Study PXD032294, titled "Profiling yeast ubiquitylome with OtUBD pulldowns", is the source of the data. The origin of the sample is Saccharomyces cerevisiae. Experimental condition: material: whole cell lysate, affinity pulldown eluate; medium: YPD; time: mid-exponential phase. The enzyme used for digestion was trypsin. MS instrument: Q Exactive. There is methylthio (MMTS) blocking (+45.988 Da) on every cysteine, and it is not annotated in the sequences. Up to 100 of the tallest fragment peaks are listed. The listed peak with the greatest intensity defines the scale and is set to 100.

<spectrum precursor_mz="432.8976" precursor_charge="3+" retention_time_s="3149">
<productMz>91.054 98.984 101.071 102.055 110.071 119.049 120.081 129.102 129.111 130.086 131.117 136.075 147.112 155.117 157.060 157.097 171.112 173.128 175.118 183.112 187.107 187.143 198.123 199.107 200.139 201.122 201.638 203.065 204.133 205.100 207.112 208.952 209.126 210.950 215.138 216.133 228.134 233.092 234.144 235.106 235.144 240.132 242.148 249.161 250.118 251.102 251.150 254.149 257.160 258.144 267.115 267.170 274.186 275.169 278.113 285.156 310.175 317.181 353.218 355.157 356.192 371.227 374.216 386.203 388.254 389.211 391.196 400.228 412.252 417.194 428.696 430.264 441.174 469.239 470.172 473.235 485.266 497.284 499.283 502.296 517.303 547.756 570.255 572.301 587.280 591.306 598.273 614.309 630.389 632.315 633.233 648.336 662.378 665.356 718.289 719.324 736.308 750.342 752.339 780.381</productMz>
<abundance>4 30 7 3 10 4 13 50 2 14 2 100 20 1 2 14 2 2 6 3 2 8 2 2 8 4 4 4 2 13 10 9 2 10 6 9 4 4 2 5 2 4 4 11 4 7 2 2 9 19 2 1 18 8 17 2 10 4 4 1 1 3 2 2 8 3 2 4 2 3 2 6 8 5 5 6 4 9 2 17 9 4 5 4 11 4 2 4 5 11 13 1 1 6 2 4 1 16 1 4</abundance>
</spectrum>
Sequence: TVKTSDDYVLR
Chance of being right: 50%
Competing matches: something unlisted (prob. 50%)
Measured neutral mass: 1295.671 Da
Labelled peaks: 175.12 y1+, 665.36 y5+, 780.38 y6+, 201.12 b2+, 430.26 b4+, 517.30 b5+, 632.32 b6+, 648.34 y5-NH3+, 183.11 b2-H2O+, 412.25 b4-H2O+, 499.28 b5-H2O+, 614.31 b6-H2O+, 173.13 a2+, 317.18 internal KTS, 129.11 imm R, 136.08 imm Y